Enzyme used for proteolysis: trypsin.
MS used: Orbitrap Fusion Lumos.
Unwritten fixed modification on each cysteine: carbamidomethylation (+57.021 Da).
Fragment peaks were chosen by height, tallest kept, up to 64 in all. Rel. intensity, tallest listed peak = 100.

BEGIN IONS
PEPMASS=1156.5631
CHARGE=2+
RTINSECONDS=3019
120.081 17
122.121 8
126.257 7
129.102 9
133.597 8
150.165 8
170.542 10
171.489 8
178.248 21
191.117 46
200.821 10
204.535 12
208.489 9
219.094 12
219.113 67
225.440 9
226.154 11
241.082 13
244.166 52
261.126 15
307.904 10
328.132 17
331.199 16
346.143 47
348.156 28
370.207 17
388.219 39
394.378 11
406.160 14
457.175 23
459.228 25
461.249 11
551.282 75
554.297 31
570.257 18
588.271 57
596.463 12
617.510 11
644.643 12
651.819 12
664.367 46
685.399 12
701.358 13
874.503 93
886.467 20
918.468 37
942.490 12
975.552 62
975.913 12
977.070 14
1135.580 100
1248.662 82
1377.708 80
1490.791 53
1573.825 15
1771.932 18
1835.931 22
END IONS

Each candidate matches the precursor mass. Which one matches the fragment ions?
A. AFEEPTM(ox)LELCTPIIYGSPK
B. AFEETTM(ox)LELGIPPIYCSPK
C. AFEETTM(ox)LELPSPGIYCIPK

AFEEPTM(ox)LELCTPIIYGSPK, listed as A.

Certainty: 99%
Identified fragments: 244.166 (y2), 331.199 (y3), 388.219 (y4), 551.282 (y5), 664.367 (y6), 874.503 (y8), 975.552 (y9), 1135.580 (y10), 1248.662 (y11), 1377.708 (y12), 1490.791 (y13), 1835.931 (y16), 918.468 (y16 2+), 219.113 (b2), 348.156 (b3), 129.102 (y1-H2O), 226.154 (y2-H2O), 370.207 (y4-H2O), 1573.825 (y14-CH4SO), 1771.932 (y16-CH4SO), 886.467 (y16-CH4SO 2+), 191.117 (a2), 261.126 (internal-M(ox)L), 328.132 (internal-PTM(ox)-H2O), 346.143 (internal-PTM(ox)), 406.160 (internal-FEE), 459.228 (internal-PTM(ox)L), 588.271 (internal-PTM(ox)LE), 701.358 (internal-PTM(ox)LEL), 120.081 (Imm-F)